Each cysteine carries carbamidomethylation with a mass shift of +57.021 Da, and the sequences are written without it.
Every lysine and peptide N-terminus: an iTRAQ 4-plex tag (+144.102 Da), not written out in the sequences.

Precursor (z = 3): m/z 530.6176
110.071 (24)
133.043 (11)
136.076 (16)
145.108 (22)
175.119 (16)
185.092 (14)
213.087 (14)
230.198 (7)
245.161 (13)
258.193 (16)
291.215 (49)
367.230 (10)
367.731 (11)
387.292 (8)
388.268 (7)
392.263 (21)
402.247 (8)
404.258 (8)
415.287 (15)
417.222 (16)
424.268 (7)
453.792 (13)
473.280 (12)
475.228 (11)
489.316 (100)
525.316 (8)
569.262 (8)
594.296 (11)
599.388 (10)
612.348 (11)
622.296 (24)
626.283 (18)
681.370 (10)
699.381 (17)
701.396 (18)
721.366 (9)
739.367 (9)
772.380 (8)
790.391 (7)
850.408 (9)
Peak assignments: [(291.215, "y1 +K"), (392.263, "y2 +T"), (489.316, "y3 +P"), (245.161, "y3^2+"), (701.396, "y5 +PD"), (258.193, "b1 +L"), (790.391, "b6"), (424.268, "b3-H2O"), (525.316, "b4-H2O"), (612.348, "b5-H2O"), (772.380, "b6-H2O"), (230.198, "a1"), (185.092, "internal PS"), (213.087, "internal PD"), (133.043, "immonium C(cam)"), (145.108, "tag ion")]
Proposed peptide: LPSTSCVPDPTK [0.99]
Formula: C63[13C]6H116N16[15N]2O22S; Monoisotopic mass: 1588.8374 Da; Error: -4.1 ppm; Backbone bonds with an ion: 6 of 11; Protein match: Axonemal dynein light intermediate polypeptide 1 (Dnali1, Q8BVN8); Position in protein: 52-63; Taxon: Mus musculus; Neutral mass: 1588.831 Da

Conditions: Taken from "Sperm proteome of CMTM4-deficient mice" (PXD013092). The sample is from Mus musculus. Recorded for this sample: material: sperm; itraq mix: Cmtm4 knockout and wild type. The protein sample was treated with trypsin for digestion. Measured on Q Exactive.